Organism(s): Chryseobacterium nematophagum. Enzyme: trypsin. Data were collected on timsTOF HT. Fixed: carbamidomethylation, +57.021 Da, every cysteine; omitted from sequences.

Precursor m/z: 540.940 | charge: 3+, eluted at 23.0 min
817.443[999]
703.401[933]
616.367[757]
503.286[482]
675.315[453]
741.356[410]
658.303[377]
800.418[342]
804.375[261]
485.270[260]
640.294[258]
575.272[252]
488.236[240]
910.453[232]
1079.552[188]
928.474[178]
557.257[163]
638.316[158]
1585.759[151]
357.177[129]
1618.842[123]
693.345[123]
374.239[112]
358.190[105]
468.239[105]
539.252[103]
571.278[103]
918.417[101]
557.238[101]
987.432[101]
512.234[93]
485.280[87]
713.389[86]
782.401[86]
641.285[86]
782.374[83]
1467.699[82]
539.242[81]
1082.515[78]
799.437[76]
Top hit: TKEESTQNSLENIK
Est. probability: 0.99
Monoisotopic mass: 1619.8002 Da
Explained intensity: 63%
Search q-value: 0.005
Source protein: T9SS C-terminal target domain-containing protein (D1632_10965, A0A3M7LF37)
Location: 309-322
Peptide ends: one end was not made by the enzyme
Residues the ladder does not order: T1-E4, T6-Q7, N12-K14
Peak labels:
* 374.239 = y3+
* 503.286 = y4+
* 616.367 = y5+
* 703.401 = y6+
* 817.443 = y7+
* 488.236 = b4+
* 575.272 = b5+
* 804.375 = b7+
* 918.417 = b8+
* 485.270 = y4-H2O+
* 799.437 = y7-H2O+
* 800.418 = y7-NH3+
* 928.474 = y8-NH3+
* 557.257 = b5-H2O+
* 658.303 = b6-H2O+
* 987.432 = b9-H2O+
* 357.177 = LEN internal